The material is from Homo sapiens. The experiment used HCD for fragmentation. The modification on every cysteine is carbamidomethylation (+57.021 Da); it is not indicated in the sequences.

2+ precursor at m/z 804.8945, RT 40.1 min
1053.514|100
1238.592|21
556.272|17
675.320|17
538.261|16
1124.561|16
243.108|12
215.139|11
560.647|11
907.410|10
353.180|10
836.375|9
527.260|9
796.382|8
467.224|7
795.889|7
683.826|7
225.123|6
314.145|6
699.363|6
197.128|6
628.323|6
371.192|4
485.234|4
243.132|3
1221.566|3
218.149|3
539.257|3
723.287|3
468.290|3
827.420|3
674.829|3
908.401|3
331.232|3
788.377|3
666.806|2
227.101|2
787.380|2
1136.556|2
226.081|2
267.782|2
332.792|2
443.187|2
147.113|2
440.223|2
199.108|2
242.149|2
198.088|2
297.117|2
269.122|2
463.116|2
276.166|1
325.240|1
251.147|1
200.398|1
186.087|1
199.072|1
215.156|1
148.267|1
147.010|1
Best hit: EIQNAPEQACHLAK
Chance of being right: 99%
Mods: only the fixed ones; Mass error: +1.2 ppm; Matched intensity: 80%; Bonds covered: 11 of 13; Protein: 14-3-3 protein gamma (YWHAG, P61981); Residues: 185-198; Taxon: Homo sapiens; Residues the ladder does not order: E1-I2, P6-E7
Peak identities:
147.113 y1
218.149 y2
331.232 y3
468.290 y4
628.323 y5
699.363 y6
827.420 y7
1053.514 y9
527.260 y9++
1124.561 y10
1238.592 y11
683.826 y12++
243.132 b2
371.192 b3
485.234 b4
556.272 b5
1221.566 y11-NH3
674.829 y12-H2O++
675.320 y12-NH3++
225.123 b2-H2O
353.180 b3-H2O
467.224 b4-H2O
538.261 b5-H2O
215.139 a2
795.889 p-H2O++
796.382 p-NH3++
186.087 int(NA)
199.108 int(PE-CO)
227.101 int(PE)
242.149 int(IQ)
243.108 int(QN)
314.145 int(QNA)
723.287 int(PEQACH)